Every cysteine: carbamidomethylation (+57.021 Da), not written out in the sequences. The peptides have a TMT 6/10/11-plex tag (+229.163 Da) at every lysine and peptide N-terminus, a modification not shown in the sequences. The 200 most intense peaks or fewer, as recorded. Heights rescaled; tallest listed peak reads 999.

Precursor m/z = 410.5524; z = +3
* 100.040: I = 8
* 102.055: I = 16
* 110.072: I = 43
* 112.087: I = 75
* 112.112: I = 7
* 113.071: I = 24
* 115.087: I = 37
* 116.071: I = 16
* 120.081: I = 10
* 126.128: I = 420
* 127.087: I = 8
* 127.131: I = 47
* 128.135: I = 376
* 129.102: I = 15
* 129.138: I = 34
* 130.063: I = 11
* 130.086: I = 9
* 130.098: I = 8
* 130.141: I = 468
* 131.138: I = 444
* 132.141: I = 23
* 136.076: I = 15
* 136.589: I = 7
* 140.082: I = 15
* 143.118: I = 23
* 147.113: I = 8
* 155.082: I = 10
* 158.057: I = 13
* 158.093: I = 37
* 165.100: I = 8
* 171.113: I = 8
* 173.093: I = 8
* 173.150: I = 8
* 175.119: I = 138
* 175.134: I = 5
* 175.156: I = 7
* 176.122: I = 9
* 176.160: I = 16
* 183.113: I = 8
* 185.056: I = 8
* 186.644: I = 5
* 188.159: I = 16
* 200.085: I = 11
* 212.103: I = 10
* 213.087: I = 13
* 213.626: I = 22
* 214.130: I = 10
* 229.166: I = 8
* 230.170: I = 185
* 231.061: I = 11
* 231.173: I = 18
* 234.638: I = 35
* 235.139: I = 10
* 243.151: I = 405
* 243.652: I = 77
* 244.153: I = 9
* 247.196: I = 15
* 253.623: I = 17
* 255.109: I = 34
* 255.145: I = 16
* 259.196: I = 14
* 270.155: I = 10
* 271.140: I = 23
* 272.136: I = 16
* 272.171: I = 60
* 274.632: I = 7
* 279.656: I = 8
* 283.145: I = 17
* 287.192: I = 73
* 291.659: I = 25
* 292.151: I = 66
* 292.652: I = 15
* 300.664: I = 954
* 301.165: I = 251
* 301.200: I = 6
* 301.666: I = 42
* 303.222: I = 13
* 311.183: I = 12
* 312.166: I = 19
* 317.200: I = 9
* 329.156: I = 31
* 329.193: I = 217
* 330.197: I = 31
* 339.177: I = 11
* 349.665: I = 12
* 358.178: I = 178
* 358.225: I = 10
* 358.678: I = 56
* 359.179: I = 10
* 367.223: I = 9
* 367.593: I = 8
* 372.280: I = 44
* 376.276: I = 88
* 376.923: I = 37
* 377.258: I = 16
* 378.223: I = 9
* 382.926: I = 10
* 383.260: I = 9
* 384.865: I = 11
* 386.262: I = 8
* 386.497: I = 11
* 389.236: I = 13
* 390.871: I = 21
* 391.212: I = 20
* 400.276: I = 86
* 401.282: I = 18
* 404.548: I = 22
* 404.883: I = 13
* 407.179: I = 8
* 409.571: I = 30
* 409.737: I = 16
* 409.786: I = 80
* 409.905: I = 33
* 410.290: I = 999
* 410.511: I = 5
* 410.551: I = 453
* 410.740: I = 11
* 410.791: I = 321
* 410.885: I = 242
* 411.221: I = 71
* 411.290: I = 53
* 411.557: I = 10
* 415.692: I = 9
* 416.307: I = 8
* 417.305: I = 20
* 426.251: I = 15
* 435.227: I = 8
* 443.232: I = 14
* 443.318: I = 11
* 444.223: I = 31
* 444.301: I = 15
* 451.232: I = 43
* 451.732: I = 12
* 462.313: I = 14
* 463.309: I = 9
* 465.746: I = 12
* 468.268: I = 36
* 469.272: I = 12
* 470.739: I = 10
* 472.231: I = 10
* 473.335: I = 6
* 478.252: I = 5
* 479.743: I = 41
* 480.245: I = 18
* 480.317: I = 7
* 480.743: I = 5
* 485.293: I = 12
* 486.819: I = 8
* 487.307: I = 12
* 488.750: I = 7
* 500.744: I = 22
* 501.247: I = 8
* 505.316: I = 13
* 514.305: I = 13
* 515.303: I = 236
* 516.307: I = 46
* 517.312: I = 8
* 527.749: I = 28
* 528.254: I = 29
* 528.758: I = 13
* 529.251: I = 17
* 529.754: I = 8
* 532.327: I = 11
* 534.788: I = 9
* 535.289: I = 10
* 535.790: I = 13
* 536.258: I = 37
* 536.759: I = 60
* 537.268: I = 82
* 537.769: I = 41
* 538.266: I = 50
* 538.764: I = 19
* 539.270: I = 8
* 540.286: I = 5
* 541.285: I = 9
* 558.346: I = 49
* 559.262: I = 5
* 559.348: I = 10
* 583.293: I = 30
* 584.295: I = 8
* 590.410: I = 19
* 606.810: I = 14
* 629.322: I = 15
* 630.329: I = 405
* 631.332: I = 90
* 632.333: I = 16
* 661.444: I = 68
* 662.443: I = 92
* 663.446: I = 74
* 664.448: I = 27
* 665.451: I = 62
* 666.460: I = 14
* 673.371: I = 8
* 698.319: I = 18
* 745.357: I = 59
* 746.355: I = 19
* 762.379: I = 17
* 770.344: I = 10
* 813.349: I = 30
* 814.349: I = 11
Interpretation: GLDDDRGPR
Estimated probability: 99%
Error: -0.8 ppm | Matched intensity: 66% | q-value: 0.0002 | Observed mass: 1228.635 Da | Residues whose order the peaks leave open: none
Peaks accounted for: y5++ at 300.664; reporter ion at 130.141; p+++ at 410.551; reporter ion at 131.138; reporter ion at 126.128; y4++ at 243.151; b4 at 630.329; reporter ion at 128.135; y5++ M+1 at 301.165; p+++ M+1 at 410.885; b3 at 515.303; y3 at 329.193; whole tag at 230.170; y6++ at 358.178; y1 at 175.119; b4 M+1 at 631.332; b2 at 400.276; y4++ M+1 at 243.652; imm(R-NH3) at 112.087; b1 at 287.192; p+++ M+2 at 411.221; y5-NH3++ at 292.151; y2 at 272.171; b5 at 745.357; y6++ M+1 at 358.678; reporter ion at 127.131; b3 M+1 at 516.307; a2 at 372.280; b6++ at 451.232; y5++ M+2 at 301.666; b7++ at 479.743; y1-NH3 at 158.093; y4-NH3 at 468.268; y4-NH3++ at 234.638; reporter ion at 129.138; internal DRG at 329.156; y3 M+1 at 330.197; y7-NH3 at 813.349; y5-NH3 at 583.293; y5-H2O++ at 291.659; reporter ion M+1 at 132.141; p-H2O+++ at 404.548; b5 M+1 at 746.355; y3-NH3 at 312.166; b7++ M+1 at 480.245; y6-NH3 at 698.319; b2 M+1 at 401.282; whole tag M+1 at 231.173; internal DR at 272.136; b4 M+2 at 632.333; y2-NH3 at 255.145; y5-NH3++ M+1 at 292.652; a1 at 259.196; p-H2O+++ M+1 at 404.883; y6-NH3++ at 349.665; b6++ M+1 at 451.732; a3 at 487.307; y3-H2O at 311.183; y4 at 485.293; y4-NH3 M+1 at 469.272; internal DD at 231.061; y7-NH3 M+1 at 814.349; internal GP at 155.082; y6++ M+2 at 359.179; internal RG at 214.130; b7-H2O++ at 470.739; p+++ M+3 at 411.557; y4-NH3++ M+1 at 235.139; y8++ at 472.231; y1 M+1 at 176.122; y7++ at 415.692; y4++ M+2 at 244.153; y5-NH3 M+1 at 584.295; internal GP-CO at 127.087; b3 M+2 at 517.312; y7-NH3++ at 407.179; y3++ at 165.100; y2++ at 136.589; b7++ M+2 at 480.743

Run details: Taxon: Mus musculus. The sample: material: liver; extract: phosphopeptides (IMAC enrichment). The sample was digested using trypsin. MS/MS on Q Exactive Plus, fragmentation by HCD.